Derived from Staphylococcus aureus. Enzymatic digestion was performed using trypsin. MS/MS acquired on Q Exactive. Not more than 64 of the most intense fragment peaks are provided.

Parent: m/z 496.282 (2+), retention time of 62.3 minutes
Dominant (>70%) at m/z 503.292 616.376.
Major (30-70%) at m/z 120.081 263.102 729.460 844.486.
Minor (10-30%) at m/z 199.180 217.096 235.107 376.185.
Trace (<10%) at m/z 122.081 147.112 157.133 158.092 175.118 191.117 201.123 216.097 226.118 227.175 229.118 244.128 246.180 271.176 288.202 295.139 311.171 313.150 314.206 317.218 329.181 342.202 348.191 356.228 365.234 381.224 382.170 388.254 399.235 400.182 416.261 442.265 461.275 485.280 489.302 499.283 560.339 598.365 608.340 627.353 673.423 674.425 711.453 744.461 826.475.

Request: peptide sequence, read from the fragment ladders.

A neutral mass of 990.549 Da follows from the precursor at m/z 496.282 with charge 2+.

y ions read from the C-terminal end; the starting point is water plus a proton (19.018):
y1 175.118: +156.100 = R
y2 288.202: +113.084 = L/I
y3 416.261: +128.059 = Q
y4 503.292: +87.031 = S
y5 616.376: +113.084 = L/I
y6 729.460: +113.084 = L/I
y7 844.486: +115.026 = D
Beyond the last y ion, up to the whole peptide (MH+): 147.07 = F

Starting from a proton (1.007), the b series reads from the N-terminus:
b2 263.102: +262.095 = possibly D + F, or M + M
b3 376.185: +113.083 = L/I

The peptide FDILSQLR is the match, with a theoretical mass of 990.550 Da. Telling L from I takes more than these masses.

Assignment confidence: very strong, 99%
What each peak is: y1 (175.118) | y2 (288.202) | y3 (416.261) | y4 (503.292) | y5 (616.376) | y6 (729.460) | y6++ (365.234) | y7 (844.486) | b2 (263.102) | b3 (376.185) | y1-NH3 (158.092) | y2-NH3 (271.176) | y3-NH3 (399.235) | y4-H2O (485.280) | y5-H2O (598.365) | y6-H2O (711.453) | y6-H2O++ (356.228) | y7-H2O (826.475) | a2 (235.107) | a3 (348.191) | int(IL-CO) (199.180) | int(LS) (201.123) | int(SQ) (216.097) | int(IL) (227.175) | int(DI) (229.118) | int(LSQ-H2O) (311.171) | int(ILS) (314.206) | int(LSQ) (329.181) | int(DIL) (342.202) | int(ILSQ) (442.265) | F immonium (120.081)